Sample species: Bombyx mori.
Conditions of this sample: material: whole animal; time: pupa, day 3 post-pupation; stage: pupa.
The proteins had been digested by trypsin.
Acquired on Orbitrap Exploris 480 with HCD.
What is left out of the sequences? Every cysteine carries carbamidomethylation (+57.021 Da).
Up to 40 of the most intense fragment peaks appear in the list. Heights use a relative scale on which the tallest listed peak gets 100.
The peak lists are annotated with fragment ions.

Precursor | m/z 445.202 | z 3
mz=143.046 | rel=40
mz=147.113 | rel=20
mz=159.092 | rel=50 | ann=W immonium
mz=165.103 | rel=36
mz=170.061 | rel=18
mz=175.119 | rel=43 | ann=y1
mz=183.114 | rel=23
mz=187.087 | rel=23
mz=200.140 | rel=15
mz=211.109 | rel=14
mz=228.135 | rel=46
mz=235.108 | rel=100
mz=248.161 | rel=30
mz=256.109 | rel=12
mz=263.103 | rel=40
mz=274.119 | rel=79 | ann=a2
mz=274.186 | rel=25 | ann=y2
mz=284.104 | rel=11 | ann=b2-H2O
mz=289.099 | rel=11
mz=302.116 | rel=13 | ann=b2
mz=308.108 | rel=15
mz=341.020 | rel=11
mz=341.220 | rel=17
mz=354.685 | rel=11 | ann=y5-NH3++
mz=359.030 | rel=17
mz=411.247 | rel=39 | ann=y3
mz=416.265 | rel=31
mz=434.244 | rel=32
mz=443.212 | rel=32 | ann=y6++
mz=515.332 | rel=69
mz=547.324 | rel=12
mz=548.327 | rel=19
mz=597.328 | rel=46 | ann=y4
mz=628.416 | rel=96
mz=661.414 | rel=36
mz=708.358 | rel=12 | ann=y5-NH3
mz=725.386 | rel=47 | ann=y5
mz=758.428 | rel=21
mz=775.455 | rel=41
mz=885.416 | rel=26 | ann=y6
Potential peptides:
* DWFCQWHVR (99%)
Mods: only the fixed ones
From protein: Vitellogenin domain-containing protein (101743290, A0A8R2M810)
Position in protein: 1542-1550
Species: Bombyx mori
Measured neutral mass: 1332.584 Da